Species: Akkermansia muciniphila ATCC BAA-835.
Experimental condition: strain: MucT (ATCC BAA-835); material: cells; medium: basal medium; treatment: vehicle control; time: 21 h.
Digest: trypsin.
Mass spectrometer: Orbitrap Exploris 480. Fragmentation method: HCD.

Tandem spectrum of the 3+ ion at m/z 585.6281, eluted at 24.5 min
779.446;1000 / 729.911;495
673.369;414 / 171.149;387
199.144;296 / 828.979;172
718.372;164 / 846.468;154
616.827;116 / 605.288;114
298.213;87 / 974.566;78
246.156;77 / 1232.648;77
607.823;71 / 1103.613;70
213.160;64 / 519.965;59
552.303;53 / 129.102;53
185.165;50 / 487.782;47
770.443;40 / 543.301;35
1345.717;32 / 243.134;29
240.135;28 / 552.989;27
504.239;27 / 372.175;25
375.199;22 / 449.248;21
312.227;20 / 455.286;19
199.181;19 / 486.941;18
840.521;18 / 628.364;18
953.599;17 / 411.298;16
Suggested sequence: EKLPTHIACIMDGNGR
Estimated confidence: 60%
Runners-up: -
Precursor neutral mass: 1753.862 Da
Assignments: 240.135 b2-18; 552.303 b5-17
Probable co-eluting peptide: VVVLLEEKKLTEEAR [z=3] - 199.144 b2; 246.156 y2; 298.213 b3; 375.199 y3; 411.298 b4; 504.239 y4; 605.288 y5; 718.372 y6; 846.468 y7; 974.566 y8; 1232.648 y10